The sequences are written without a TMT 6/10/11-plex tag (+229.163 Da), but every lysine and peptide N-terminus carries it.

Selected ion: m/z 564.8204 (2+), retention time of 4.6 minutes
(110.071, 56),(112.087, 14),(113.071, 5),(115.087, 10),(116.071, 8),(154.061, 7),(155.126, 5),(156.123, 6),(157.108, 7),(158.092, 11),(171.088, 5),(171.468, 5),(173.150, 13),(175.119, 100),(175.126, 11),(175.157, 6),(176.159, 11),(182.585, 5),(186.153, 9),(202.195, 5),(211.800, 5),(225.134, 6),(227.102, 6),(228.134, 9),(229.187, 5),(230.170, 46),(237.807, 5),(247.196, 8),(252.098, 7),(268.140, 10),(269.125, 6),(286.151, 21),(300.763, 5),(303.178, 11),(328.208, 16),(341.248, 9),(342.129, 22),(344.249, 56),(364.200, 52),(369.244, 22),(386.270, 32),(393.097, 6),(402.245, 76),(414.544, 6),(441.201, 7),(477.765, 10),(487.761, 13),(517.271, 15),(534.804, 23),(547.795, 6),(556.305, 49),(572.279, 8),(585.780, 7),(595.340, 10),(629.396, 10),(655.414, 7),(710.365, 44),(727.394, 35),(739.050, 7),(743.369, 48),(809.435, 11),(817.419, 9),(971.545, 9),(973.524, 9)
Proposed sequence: RPEDVQR (95%)
PTMs: only the fixed ones; Theoretical neutral mass: 1127.6250 Da; Intensity explained: 59%; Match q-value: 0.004; Source protein: Mitochondrial fission 1 protein (KIW84_020528, A0A9D5B7G4); Protein positions: 69-75; Residues whose order the peaks leave open: P2-E3
Explained peaks: imm R-17 = 112.087 | y1-18 = 157.108 | y1-17 = 158.092 | y1 = 175.119 | internal PE = 227.102 | internal VQ = 228.134 | whole tag = 230.170 | y2-17 = 286.151 | y2 = 303.178 | internal PED = 342.129 | b4^2 = 364.200 | b1 = 386.270 | y3 = 402.245 | internal PEDV = 441.201 | b6^2 = 477.765 | y4 = 517.271 | prec-17^2 = 556.305 | b3-17 = 595.340 | b4-17 = 710.365 | b4 = 727.394 | y6 = 743.369 | b5-17 = 809.435

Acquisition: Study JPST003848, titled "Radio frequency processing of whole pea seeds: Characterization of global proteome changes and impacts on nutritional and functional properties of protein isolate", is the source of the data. The origin of the sample is Lathyrus oleraceus subsp. oleraceus. Sample details: material: seed protein isolate. The enzyme used for digestion was trypsin. For these measurements the instrument was Q Exactive and fragmentation was done by HCD.